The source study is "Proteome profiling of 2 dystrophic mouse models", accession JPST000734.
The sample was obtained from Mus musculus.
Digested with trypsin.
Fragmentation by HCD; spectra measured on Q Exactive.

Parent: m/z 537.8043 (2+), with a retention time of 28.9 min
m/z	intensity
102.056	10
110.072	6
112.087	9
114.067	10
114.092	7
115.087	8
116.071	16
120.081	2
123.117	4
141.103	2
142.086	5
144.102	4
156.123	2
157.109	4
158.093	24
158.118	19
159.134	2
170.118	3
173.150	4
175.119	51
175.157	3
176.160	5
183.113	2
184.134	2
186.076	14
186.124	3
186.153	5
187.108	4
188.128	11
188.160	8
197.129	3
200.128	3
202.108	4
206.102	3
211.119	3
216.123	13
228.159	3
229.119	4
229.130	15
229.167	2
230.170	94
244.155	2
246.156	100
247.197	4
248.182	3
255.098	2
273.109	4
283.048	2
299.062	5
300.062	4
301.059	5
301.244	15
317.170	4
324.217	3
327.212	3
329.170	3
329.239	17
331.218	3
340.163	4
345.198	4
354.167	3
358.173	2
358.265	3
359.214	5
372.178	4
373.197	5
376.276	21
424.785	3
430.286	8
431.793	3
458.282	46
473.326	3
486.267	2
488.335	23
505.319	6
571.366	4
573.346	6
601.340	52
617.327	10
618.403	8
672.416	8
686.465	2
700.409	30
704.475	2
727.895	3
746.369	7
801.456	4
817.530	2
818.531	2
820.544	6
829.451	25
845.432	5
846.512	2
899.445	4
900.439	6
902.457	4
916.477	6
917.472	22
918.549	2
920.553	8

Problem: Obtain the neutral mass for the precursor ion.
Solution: Neutral mass: 1073.594 Da; formula: (m/z − 1.00728) × 2.

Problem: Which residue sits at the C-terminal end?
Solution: Arginine, written R.

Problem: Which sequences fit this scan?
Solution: (tmt)-VEE(me)VEAR
Probability: 0.90

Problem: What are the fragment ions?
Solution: imm. E (102.056), imm. R-NH3 (112.087), y1-H2O (157.109), y1-NH3 (158.093), y1 (175.119), internal-VE (229.119), y2-NH3 (229.130), intact tag (230.170), y2 (246.156), internal-EE(me)-H2O (255.098), internal-EE(me) (273.109), a1 (301.244), b1 (329.239), internal-EE(me)V-H2O (354.167), y3-NH3 (358.173), internal-EE(me)V (372.178), a2 (430.286), b2 (458.282), a3 (573.346), b3 (601.340), y5 (617.327), a4 (672.416), b4 (700.409), y6 (746.369), a5 (801.456), b5 (829.451)